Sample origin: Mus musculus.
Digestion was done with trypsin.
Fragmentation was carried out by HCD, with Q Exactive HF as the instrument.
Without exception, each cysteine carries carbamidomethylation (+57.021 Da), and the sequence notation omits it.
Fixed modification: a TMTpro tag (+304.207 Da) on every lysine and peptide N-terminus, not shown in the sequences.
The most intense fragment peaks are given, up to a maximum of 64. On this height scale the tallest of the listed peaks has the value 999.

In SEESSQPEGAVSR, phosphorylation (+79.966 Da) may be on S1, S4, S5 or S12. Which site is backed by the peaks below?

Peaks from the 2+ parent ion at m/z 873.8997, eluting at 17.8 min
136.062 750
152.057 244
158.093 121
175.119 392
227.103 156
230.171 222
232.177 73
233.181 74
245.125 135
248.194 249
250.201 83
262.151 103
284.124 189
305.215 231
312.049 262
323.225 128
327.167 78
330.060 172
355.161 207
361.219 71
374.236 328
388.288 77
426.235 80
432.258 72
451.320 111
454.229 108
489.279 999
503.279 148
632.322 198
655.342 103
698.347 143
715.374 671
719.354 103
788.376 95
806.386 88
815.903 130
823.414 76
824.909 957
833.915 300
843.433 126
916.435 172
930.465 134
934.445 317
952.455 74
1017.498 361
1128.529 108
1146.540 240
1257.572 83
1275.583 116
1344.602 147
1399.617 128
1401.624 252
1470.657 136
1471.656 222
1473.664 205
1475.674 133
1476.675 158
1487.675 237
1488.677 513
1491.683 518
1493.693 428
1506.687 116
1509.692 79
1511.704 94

The ions y10 at 1017.498, y11 at 1146.540 and y12 at 1275.583 fit S1 and not S4. There is a fit between y9 at 930.465, y10 at 1017.498 and y11 at 1146.540 and S1, and none between y9 at 930.465, y10 at 1017.498 and y11 at 1146.540 and S5. S1 accounts for y5 at 489.279, y7 at 715.374 and y10 at 1017.498, which S12 cannot do. Assigned site S1: S(+79.97)EESSQPEGAVSR.

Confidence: 99%
Annotated peaks: 489.28 [y5] | 824.91 [p-H3PO4++] | 715.37 [y7] | 175.12 [y1] | 1017.50 [y10] | 934.45 [b6-H3PO4] | 1146.54 [y11] | 305.22 [cleaved tag] | 355.16 [QPE internal] | 632.32 [b3-H3PO4] | 284.12 [PEG internal] | 227.10 [PE internal] | 503.28 [b2-H3PO4] | 698.35 [y7-NH3] | 245.13 [y2-NH3] | 930.47 [y9] | 843.43 [y8] | 158.09 [y1-NH3] | 1275.58 [y12] | 454.23 [PEGAV internal] | 1128.53 [y11-H2O] | 262.15 [y2] | 719.35 [b4-H3PO4] | 806.39 [b5-H3PO4] | 1257.57 [y12-H2O] | 432.26 [y4] | 361.22 [y3]